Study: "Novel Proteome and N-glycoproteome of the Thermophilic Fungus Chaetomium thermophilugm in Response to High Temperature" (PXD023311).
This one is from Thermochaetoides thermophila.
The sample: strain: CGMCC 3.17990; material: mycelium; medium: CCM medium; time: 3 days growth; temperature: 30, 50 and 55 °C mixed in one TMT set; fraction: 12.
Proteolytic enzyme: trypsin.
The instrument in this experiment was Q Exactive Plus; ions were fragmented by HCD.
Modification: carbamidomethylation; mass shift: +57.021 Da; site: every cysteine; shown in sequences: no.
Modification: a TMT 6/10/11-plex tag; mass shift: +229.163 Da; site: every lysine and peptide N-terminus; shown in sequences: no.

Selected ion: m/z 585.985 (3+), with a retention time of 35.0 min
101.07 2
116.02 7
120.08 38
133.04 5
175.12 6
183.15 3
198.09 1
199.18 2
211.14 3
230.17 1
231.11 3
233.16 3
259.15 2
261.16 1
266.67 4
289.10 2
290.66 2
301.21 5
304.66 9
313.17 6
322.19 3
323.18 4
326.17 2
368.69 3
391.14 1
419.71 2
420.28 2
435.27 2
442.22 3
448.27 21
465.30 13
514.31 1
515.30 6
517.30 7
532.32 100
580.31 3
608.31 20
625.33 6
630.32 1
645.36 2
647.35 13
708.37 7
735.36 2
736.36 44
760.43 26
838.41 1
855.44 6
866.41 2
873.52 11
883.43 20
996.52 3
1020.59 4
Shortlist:
* AFCQFILDPIFR: near certain, 99%
Mods: only the fixed ones
Calculated monoisotopic mass: 1754.9381 Da
Explained intensity: 83%
Backbone bonds with an ion: 11 of 11
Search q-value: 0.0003
From protein: Elongation factor 2 (CTHT_0033570, G0S5T7)
Precursor neutral mass: 1754.933 Da
Order not fixed by the main ion series: none
Marked peaks: 101.07 [imm. Q], 120.08 [imm. F], 133.04 [imm. C(cam)], 175.12 [y1+], 183.15 [int. PI-CO], 211.14 [int. PI], 230.17 [tag ion], 233.16 [int. FI-CO], 261.16 [int. FI], 266.67 [y4++], 289.10 [int. CQ], 301.21 [b1+], 322.19 [y2+], 326.17 [int. LDP], 420.28 [a2+], 435.27 [y3+], 448.27 [b2+], 514.31 [y4-H2O+], 515.30 [y4-NH3+], 532.32 [y4+], 580.31 [precursor-NH3+++], 608.31 [b3+], 630.32 [y5-NH3+], 647.35 [y5+], 708.37 [a4+], 736.36 [b4+], 760.43 [y6+], 855.44 [a5+], 866.41 [b5-NH3+], 873.52 [y7+], 883.43 [b5+], 996.52 [b6+], 1020.59 [y8+]